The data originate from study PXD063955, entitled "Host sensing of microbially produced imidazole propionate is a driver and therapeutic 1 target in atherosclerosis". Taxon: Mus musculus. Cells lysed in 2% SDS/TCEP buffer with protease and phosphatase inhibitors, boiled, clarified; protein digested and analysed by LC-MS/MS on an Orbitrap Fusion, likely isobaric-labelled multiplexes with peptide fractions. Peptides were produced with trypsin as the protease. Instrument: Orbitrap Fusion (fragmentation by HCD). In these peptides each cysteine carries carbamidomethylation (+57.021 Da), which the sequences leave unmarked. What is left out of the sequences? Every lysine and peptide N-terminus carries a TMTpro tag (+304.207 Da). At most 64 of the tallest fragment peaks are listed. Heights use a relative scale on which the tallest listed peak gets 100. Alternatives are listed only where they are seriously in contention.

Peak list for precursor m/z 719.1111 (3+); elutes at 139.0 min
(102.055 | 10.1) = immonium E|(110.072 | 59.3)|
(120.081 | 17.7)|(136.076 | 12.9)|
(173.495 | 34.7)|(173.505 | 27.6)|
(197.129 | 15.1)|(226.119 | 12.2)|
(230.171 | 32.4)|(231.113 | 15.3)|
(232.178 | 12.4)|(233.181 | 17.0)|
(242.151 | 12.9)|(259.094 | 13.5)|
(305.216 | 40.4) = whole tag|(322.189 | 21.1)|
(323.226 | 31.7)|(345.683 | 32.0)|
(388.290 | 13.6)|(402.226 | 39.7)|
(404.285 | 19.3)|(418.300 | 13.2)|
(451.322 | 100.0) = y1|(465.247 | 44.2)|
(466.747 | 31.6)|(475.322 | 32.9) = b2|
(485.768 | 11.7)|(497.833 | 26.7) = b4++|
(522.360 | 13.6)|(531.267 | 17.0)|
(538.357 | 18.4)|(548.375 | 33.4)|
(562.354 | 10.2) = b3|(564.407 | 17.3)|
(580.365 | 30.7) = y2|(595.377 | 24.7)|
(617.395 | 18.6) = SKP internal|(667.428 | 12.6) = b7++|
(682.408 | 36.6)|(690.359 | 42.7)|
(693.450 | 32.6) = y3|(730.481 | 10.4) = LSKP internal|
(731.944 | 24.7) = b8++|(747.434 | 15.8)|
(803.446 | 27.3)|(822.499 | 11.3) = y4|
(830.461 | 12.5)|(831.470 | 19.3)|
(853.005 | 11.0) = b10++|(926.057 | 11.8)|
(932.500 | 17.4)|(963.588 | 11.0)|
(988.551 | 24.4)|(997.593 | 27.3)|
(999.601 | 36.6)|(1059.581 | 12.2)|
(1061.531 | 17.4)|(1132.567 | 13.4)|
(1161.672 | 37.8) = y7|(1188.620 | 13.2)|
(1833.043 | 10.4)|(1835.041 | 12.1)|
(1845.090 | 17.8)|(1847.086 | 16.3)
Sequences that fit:
1. GLSKPLEELEK 98%
Modified residues: only the fixed ones
Elemental formula: C79[13C]21H170N16[15N]6O28
Theoretical neutral mass: 2154.3082 Da
Bonds covered: 7 of 10
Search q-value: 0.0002
Protein match: Nuclear receptor corepressor 2 (Ncor2, Q9WU42)
Location: 2024-2034
Organism: Mus musculus
Neutral mass: 2154.311 Da